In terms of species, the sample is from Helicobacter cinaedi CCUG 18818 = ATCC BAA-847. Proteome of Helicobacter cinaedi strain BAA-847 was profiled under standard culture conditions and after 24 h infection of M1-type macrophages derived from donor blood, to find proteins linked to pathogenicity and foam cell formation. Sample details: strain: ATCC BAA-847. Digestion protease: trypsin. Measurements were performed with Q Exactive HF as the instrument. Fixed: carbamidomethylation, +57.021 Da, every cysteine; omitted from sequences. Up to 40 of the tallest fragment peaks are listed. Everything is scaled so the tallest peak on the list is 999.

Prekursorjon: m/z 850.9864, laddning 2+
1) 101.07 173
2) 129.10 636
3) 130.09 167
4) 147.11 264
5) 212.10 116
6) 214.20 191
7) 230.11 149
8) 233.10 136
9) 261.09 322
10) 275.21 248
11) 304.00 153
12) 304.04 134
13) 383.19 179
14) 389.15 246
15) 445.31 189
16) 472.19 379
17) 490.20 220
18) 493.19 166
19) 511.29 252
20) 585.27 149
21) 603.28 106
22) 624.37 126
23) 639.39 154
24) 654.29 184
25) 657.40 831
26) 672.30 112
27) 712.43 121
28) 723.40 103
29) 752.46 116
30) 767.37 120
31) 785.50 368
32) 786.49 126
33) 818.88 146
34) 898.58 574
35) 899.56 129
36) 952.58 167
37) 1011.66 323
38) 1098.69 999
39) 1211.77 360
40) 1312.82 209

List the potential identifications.
1. MEQTLSIIKPDAVKK (firm)

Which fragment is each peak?
Q immonium = 101.07, y(1)-H2O = 129.10, y(1)-NH3 = 130.09, y(1) = 147.11, int(QT-H2O) = 212.10, int(QT) = 230.11, a(2) = 233.10, b(2) = 261.09, y(2) = 275.21, int(PDAV) = 383.19, b(3) = 389.15, y(4) = 445.31, b(4)-H2O = 472.19, b(4) = 490.20, int(PDAVK) = 511.29, b(5)-H2O = 585.27, b(5) = 603.28, y(6)-H2O = 639.39, y(6) = 657.40, b(6)-H2O = 672.30, y(13)-NH3^2+ = 712.43, y(7) = 785.50, y(8) = 898.58, y(9) = 1011.66, y(10) = 1098.69, y(11) = 1211.77, y(12) = 1312.82

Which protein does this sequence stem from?
Nucleoside diphosphate kinase (ndk, A0AAI8MPC8), residues 1 to 15.